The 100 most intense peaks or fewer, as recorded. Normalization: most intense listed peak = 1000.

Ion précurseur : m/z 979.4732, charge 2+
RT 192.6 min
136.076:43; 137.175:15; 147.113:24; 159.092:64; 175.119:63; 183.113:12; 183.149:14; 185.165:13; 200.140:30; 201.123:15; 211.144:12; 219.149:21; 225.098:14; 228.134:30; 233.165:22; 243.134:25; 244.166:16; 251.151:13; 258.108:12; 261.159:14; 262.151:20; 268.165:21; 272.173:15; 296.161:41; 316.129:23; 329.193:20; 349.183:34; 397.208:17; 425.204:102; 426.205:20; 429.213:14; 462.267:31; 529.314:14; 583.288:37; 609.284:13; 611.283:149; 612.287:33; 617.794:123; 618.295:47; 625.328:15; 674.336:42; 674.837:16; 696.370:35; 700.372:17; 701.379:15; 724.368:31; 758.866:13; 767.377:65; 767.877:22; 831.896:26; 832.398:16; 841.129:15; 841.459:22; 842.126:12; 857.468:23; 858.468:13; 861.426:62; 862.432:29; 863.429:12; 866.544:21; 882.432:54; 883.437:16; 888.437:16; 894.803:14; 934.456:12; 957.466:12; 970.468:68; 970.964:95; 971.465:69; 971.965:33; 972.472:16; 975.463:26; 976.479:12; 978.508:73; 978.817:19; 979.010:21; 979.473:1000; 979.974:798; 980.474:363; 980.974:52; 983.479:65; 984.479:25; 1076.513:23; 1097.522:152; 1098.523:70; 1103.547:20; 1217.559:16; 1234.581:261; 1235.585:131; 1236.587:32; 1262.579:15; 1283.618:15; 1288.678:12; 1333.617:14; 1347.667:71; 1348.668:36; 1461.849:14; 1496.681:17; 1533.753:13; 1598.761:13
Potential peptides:
  [-17.0265]-QAIEWIHNTGEAYLSSR 99%
Mods: cyclisation to pyroglutamate on the N-terminus | Monoisotopic mass: 1956.9330 Da | Mass error: -0.6 ppm | Share of listed intensity explained: 89% | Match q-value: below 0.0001 | Neutral mass: 1956.932 Da | Residues whose order the peaks leave open: Q1-A2, G10-E11
Fragment assignments:
136.076 imm Y
159.092 imm W
175.119 y1
183.113 internal LS-H2O
201.123 internal LS
243.134 internal IE
251.151 internal IH
258.108 internal GEA
262.151 y2
268.165 a3
296.161 b3
316.129 internal EW
349.183 y3
397.208 a4
425.204 b4
426.205 b4+i
429.213 internal IEW
462.267 y4
583.288 a5
609.284 y11-NH3^2
611.283 b5
612.287 b5+i
617.794 y11^2
618.295 y11^2+i
625.328 y5
674.336 y12^2
674.837 y12^2+i
696.370 y6
724.368 b6
758.866 y13-NH3^2
767.377 y13^2
767.877 y13^2+i
831.896 y14^2
832.398 y14^2+i
861.426 b7
862.432 b7+i
863.429 b7+2i
882.432 y8
883.437 y8+i
888.437 y15^2
957.466 b8-H2O
970.468 p-H2O^2
970.964 p-NH3^2
971.465 p-NH3^2+i
971.965 p-NH3^2+2i
972.472 p-NH3^2+3i
975.463 b8
979.473 p^2
979.974 p^2+i
980.474 p^2+2i
980.974 p^2+3i
983.479 y9
984.479 y9+i
1076.513 b9
1097.522 y10
1098.523 y10+i
1217.559 y11-NH3
1234.581 y11
1235.585 y11+i
1236.587 y11+2i
1262.579 b11
1333.617 b12
1347.667 y12
1348.668 y12+i
1496.681 b13
1533.753 y13

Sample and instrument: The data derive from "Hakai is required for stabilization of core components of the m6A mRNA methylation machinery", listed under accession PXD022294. Sample: Drosophila melanogaster. Experimental condition: strain: S2R+; material: cells; genotype: control knockdown (lacZ dsRNA). The peptides come from proteins digested with trypsin. Note that the data were acquired on Q Exactive Plus with HCD fragmentation.